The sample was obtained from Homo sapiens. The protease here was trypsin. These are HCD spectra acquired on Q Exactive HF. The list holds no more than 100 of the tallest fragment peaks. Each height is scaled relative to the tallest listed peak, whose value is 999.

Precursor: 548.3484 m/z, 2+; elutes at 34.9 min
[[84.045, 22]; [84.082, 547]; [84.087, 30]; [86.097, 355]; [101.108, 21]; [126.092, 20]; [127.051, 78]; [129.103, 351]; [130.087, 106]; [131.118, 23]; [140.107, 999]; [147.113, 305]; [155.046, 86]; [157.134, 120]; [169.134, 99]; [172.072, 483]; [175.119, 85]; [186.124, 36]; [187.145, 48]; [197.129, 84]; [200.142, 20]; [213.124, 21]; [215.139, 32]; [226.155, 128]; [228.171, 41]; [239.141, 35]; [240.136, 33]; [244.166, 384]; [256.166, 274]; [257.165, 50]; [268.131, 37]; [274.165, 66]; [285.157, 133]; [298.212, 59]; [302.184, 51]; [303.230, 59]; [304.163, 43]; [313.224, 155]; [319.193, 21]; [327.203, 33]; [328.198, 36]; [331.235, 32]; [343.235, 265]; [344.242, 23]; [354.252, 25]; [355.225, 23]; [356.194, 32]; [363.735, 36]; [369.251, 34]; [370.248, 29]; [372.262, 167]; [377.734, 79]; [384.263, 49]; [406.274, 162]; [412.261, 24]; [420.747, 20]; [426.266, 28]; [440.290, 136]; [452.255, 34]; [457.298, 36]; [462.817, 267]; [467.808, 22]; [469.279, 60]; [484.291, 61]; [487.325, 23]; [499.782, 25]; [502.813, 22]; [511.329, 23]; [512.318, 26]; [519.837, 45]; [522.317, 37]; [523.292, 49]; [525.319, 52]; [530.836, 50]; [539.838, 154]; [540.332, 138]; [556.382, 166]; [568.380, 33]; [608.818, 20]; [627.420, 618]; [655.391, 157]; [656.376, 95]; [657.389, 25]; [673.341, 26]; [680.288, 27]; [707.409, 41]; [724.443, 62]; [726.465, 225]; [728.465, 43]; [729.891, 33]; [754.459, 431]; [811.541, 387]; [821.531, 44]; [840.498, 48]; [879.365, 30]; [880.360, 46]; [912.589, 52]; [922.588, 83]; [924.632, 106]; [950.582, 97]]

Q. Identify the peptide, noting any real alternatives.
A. GNLK[Propionyl]AK[Propionyl]KPK
Chance of being right: 0.90
Alternative assignments: none

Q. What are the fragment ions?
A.
m/z 147.113: y1
m/z 244.166: y2
m/z 372.262: y3
m/z 556.382: y4
m/z 627.420: y5
m/z 811.541: y6
m/z 406.274: y6(2+)
m/z 924.632: y7
m/z 462.817: y7(2+)
m/z 519.837: y8(2+)
m/z 172.072: b2
m/z 285.157: b3
m/z 469.279: b4
m/z 724.443: b6
m/z 129.103: y1-H2O
m/z 130.087: y1-NH3
m/z 226.155: y2-H2O
m/z 354.252: y3-H2O
m/z 511.329: y8-NH3(2+)
m/z 155.046: b2-NH3
m/z 268.131: b3-NH3
m/z 452.255: b4-NH3
m/z 523.292: b5-NH3
m/z 707.409: b6-NH3
m/z 257.165: a3
m/z 539.838: prec-NH3(2+)
m/z 369.251: int LK[Propionyl]A
m/z 384.263: int AK[Propionyl]K
m/z 440.290: int K[Propionyl]AK[Propionyl]
m/z 568.380: int K[Propionyl]AK[Propionyl]K
m/z 84.082: K-NH3 immonium
m/z 86.097: L/I immonium
m/z 101.108: K immonium